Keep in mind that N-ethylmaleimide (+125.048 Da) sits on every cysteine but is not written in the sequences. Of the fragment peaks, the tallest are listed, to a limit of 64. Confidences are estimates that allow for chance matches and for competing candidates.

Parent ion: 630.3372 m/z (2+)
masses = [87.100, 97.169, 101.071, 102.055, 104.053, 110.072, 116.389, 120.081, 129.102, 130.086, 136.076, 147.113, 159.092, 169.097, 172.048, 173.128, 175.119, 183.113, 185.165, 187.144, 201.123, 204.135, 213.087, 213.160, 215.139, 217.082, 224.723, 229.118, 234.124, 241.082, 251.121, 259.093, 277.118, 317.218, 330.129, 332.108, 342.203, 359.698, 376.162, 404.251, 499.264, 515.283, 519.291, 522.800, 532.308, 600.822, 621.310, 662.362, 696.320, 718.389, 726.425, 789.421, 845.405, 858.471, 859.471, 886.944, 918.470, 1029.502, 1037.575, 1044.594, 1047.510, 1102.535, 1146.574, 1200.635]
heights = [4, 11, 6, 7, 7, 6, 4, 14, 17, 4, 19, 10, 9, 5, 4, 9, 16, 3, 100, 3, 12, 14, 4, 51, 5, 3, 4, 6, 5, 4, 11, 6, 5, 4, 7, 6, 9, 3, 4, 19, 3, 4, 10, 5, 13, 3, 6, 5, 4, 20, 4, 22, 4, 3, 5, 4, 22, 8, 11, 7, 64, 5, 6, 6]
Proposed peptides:
1. LVEEAWQSLGK | 0.99
PTMs: none; Chemical formula: C57H90N14O18; Theoretical neutral mass: 1258.6558 Da; Precursor mass error: +3.2 ppm; Backbone bonds with an ion: 10 of 10; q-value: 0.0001; Source protein: ATP binding cassette subfamily A member 3, isoform B (Abca3, Q9VRG4); Protein positions: 117-127; Neutral mass: 1258.660 Da
Ion assignments:
* 101.071 = imm(Q)
* 102.055 = imm(E)
* 129.102 = y1-H2O
* 130.086 = y1-NH3
* 147.113 = y1
* 159.092 = imm(W)
* 173.128 = internal-SL-CO
* 183.113 = internal-SL-H2O
* 185.165 = a2
* 201.123 = internal-SL
* 204.135 = y2
* 213.160 = b2
* 229.118 = internal-VE
* 241.082 = internal-EE-H2O
* 259.093 = internal-EE
* 317.218 = y3
* 330.129 = internal-EEA
* 342.203 = b3
* 359.698 = y6^2
* 404.251 = y4
* 515.283 = y5-NH3
* 532.308 = y5
* 718.389 = y6
* 789.421 = y7
* 918.470 = y8
* 1029.502 = y9-H2O
* 1047.510 = y9
* 1146.574 = y10

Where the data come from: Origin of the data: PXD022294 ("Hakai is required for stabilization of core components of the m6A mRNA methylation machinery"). Organism: Drosophila melanogaster. Recorded for this sample: strain: S2R+; material: cells; genotype: control knockdown (lacZ dsRNA). Enzyme used for proteolysis: trypsin. Spectra were recorded on Q Exactive Plus using HCD fragmentation.